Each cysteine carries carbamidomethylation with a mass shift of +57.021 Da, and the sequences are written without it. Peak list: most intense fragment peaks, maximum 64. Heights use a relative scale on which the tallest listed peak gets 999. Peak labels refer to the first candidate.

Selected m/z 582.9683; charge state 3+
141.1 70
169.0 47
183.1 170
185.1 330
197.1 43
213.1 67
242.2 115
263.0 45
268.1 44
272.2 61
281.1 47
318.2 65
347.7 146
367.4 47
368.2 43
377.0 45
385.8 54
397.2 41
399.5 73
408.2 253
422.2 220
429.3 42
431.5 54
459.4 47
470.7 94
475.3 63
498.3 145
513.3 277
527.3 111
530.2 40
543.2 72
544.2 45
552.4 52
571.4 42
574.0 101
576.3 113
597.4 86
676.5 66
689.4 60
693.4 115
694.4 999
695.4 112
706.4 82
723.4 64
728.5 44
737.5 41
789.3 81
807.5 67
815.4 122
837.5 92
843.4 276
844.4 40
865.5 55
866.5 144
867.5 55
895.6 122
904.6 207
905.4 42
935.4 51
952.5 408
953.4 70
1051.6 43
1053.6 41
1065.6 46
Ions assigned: 185.1 = y1 | 272.2 = b5++ | 347.7 = y6++ | 422.2 = b7++ | 429.3 = b4 | 470.7 = b8++ | 498.3 = y4 | 527.3 = b9++ | 543.2 = b5 | 597.4 = y5 | 676.5 = y6-H2O | 689.4 = b6-NH3 | 694.4 = y6 | 695.4 = y6 13C | 706.4 = b6 | 728.5 = y12++ | 807.5 = y7 | 843.4 = b7 | 844.4 = b7 13C | 904.6 = y8 | 905.4 = y8 13C | 1053.6 = b9
Top hit: YGAHNYHPLPVALER[+10.0083] - confident, 99%
Modified residues: a heavy SILAC label on R15
Error: -2.7 ppm
Bond coverage: 10 of 14
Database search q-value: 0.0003
Protein match: Ornithine aminotransferase, mitochondrial (OAT, P04181)
Protein positions: 50-64
Organism: Homo sapiens
Neutral mass: 1745.883 Da
Stretches of unproven order: Y1-A3, A12-E14

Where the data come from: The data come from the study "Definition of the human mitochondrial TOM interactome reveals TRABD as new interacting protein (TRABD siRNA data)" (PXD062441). The sample was sourced from Homo sapiens. Recorded for this sample: strain: HEK293 Flp-In T-REx; material: whole cell lysate; medium: SILAC DMEM high glucose with 10% dialyzed FBS; time: 72 h after siRNA transfection; silac mix: TRABD siRNA versus non-targeting siRNA. The sample was digested using trypsin. Note that the data were acquired on Orbitrap Ascend with HCD fragmentation. Fragment masses are of low resolution, good to about 0.5 m/z.